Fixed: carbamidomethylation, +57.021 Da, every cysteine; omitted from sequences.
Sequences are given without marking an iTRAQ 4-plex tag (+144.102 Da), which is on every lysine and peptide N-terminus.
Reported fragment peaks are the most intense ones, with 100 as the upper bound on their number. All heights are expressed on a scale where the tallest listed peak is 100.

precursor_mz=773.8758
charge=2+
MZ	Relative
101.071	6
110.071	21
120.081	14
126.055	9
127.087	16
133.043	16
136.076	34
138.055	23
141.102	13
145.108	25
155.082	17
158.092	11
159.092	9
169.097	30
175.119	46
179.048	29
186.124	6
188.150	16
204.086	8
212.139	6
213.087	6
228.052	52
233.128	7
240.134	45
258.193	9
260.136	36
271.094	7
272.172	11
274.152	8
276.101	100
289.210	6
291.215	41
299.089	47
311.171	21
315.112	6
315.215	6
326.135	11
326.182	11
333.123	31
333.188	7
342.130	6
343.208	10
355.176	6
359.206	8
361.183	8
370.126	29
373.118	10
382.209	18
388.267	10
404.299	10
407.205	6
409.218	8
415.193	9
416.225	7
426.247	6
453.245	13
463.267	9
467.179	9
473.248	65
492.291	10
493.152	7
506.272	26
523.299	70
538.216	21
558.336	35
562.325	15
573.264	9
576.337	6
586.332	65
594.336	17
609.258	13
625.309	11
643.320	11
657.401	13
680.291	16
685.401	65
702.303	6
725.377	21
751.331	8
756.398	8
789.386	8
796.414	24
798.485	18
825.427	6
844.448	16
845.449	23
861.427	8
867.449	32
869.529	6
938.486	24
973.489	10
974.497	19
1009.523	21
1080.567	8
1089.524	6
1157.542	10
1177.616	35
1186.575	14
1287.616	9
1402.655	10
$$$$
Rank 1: DVGGIVLANACGPC
Match probability: 0.99
Monoisotopic mass: 1545.7401 Da
Precursor error: -2.0 ppm
Intensity explained: 30%
Bonds covered: 12 of 13
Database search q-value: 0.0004
From protein: Aconitate hydratase, mitochondrial (Aco2, Q99KI0)
Position in protein: 438-451
Order taken from the database: N9-A10
Explained peaks:
276.101: y2
685.401: b6
586.332: b5
473.248: b4
260.136: b1
558.336: a5
333.123: y3
179.048: y1
145.108: whole tag
798.485: b7
133.043: imm C(cam)
657.401: a6
1287.616: y13
359.206: b2
416.225: b3
493.152: y4
315.112: y3-H2O
869.529: b8

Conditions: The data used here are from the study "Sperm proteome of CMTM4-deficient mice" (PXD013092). Sample source (organism): Mus musculus. Recorded for this sample: material: sperm; itraq mix: Cmtm4 knockout and wild type. Digestion was done with trypsin. The instrument used was Q Exactive.